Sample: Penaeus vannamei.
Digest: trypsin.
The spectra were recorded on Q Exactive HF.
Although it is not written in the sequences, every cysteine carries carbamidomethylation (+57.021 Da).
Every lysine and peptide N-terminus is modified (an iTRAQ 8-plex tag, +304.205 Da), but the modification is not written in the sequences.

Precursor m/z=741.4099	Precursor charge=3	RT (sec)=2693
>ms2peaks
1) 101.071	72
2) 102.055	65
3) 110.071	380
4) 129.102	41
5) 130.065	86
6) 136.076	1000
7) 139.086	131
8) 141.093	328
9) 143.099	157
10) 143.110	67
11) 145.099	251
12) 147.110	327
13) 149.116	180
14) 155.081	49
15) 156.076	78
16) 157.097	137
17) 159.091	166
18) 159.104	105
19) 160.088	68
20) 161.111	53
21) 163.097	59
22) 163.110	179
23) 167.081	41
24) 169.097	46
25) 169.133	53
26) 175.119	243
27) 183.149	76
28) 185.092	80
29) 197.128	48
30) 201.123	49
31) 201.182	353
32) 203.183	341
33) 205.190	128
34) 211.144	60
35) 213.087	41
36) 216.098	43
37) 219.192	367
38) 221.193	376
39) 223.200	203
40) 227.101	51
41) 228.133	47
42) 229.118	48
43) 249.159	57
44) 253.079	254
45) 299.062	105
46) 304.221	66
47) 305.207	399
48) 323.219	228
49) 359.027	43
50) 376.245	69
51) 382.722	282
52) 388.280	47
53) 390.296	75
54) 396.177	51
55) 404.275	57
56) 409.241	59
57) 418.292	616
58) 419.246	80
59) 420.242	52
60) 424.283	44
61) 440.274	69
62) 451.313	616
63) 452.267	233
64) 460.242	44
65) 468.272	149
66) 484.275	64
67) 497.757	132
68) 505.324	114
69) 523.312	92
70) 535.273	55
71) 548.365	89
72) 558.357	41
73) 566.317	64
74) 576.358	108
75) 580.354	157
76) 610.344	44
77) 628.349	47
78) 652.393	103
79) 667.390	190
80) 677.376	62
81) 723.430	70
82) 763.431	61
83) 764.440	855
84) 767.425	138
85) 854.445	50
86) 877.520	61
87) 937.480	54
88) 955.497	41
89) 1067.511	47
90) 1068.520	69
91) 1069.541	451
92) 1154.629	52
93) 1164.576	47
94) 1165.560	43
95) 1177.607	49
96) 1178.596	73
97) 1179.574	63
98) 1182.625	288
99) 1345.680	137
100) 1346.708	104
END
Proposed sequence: YLADSTGGLYIPSEK (almost certain)
Modified residues: only the fixed ones | Molecular formula: C87[13C]14H160N22[15N]2O31 | Intensity explained: 36% | Source protein: Fibronectin type-III domain-containing protein (C7M84_005575, A0A3R7SUM1) | Residues: 509-523 | Protein's organism: Penaeus vannamei | Precursor neutral mass: 2221.208 Da | Cleavage: one end was not made by the enzyme | Order taken from the database: L2-A3
Ion assignments:
* 102.055 = imm(E)
* 136.076 = imm(Y)
* 216.098 = int(TGG)
* 228.133 = int(GGL)
* 305.207 = intact tag
* 382.722 = y4 2+
* 440.274 = a1
* 451.313 = y1
* 468.272 = b1
* 580.354 = y2
* 652.393 = b3
* 667.390 = y3
* 764.440 = y4
* 767.425 = b4
* 854.445 = b5
* 877.520 = y5
* 937.480 = b6-H2O
* 955.497 = b6
* 1069.541 = b8
* 1154.629 = a9
* 1182.625 = b9
* 1345.680 = b10